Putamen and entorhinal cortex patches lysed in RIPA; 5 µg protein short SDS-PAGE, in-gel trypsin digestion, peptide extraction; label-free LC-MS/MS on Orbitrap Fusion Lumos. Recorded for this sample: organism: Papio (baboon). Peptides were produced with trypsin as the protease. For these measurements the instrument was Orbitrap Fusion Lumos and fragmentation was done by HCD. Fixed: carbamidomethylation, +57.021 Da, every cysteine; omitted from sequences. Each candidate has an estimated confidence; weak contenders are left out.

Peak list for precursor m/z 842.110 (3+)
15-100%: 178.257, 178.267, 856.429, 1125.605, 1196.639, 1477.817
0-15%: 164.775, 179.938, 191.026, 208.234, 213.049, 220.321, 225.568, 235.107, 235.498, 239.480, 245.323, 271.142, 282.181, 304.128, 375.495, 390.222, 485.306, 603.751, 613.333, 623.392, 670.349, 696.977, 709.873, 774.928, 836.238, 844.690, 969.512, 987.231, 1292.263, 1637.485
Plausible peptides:
1) FSSLQDVQAAPALAGVLWGHLSEK	very likely, 90%
Elemental formula: C115H178N30O34
Share of listed intensity explained: 36%
Bonds covered: 9 of 23
Order not fixed by the main ion series: F1-S2, S3-A9, P11-L13, G15-V16, H20-K24
Fragment assignments: [(235.107, "b(2)"), (271.142, "int. QAA"), (282.181, "int. PAL"), (304.128, "b(3)-H2O"), (613.333, "y(5)"), (670.349, "y(6)"), (774.928, "y(15)++"), (856.429, "y(7)"), (969.512, "y(8)"), (1125.605, "y(10)"), (1196.639, "y(11)"), (1477.817, "y(14)")]